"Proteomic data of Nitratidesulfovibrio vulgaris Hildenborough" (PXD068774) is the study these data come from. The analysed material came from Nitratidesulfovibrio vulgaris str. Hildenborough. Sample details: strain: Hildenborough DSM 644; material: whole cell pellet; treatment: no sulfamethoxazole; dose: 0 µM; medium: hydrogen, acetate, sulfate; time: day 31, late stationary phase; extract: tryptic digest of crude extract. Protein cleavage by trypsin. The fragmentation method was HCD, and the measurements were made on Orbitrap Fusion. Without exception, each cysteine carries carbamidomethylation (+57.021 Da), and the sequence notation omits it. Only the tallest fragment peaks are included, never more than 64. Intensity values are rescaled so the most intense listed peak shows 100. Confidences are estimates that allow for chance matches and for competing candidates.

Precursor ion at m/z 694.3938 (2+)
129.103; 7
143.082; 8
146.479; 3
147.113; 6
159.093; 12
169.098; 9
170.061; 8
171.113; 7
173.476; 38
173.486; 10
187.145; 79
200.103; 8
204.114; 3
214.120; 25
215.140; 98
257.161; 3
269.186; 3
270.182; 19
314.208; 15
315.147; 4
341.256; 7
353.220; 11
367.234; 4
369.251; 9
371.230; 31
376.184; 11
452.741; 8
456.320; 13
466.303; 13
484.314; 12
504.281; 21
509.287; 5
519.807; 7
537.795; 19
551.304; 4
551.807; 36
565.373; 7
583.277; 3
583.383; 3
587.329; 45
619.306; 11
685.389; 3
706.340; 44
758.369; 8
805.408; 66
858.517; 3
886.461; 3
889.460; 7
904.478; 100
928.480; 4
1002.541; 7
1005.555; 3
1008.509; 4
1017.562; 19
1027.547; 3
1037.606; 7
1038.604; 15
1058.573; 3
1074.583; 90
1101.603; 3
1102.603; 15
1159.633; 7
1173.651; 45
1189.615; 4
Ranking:
1. TLVGIVVSDKNDK: 0.99
Elemental formula: C60H106N16O21 | Precursor error: +0.9 ppm | Source protein: Small ribosomal subunit protein uS17 (rpsQ, Q72CH1) | Organism: Nitratidesulfovibrio vulgaris
Interpreted peaks:
129.103	y1-H2O
147.113	y1
171.113	int. GI
187.145	a2
215.140	b2
270.182	int. LVG
314.208	b3
353.220	b4-H2O
369.251	int. VGIV
371.230	b4
376.184	y3
452.741	y8²⁺
456.320	a5
466.303	b5-H2O
484.314	b5
504.281	y4
509.287	y9²⁺
537.795	y10²⁺
565.373	b6-H2O
583.383	b6
587.329	y11²⁺
619.306	y5
685.389	precursor-H2O²⁺
706.340	y6
805.408	y7
886.461	y8-H2O
904.478	y8
1017.562	y9
1074.583	y10
1173.651	y11